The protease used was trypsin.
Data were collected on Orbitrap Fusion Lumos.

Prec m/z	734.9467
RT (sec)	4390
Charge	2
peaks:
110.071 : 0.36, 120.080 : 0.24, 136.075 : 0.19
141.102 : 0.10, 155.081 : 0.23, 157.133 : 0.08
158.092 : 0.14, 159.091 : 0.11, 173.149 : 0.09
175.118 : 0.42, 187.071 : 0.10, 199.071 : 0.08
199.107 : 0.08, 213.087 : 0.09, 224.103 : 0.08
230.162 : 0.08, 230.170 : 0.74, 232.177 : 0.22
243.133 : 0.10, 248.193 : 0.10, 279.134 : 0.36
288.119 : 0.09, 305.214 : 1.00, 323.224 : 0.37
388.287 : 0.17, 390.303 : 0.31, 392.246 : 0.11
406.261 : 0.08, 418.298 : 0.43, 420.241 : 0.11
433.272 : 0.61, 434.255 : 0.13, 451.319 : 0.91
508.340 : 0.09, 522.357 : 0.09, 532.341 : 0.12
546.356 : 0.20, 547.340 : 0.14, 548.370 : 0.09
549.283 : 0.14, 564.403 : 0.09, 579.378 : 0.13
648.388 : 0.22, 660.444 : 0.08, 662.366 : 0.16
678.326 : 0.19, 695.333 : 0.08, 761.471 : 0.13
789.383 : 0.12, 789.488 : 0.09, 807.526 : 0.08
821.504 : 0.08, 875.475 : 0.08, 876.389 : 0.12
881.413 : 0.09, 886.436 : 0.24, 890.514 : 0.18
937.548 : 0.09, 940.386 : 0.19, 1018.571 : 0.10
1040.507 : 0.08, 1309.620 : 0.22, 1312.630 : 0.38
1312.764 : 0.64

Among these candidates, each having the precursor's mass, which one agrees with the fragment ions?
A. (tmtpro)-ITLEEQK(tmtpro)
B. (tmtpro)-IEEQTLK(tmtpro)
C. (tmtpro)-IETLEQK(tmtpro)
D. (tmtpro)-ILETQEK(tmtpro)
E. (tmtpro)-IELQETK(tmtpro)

C. The matched b and y ions number 6 for A, 5 for B, 9 for C, 4 for D and 4 for E.

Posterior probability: 99%
Fragment assignments:
305.214 tag ion
390.303 a1
418.298 b1
451.319 y1
547.340 b2
579.378 y2
648.388 b3
761.471 b4
821.504 y4
890.514 b5
1018.571 b6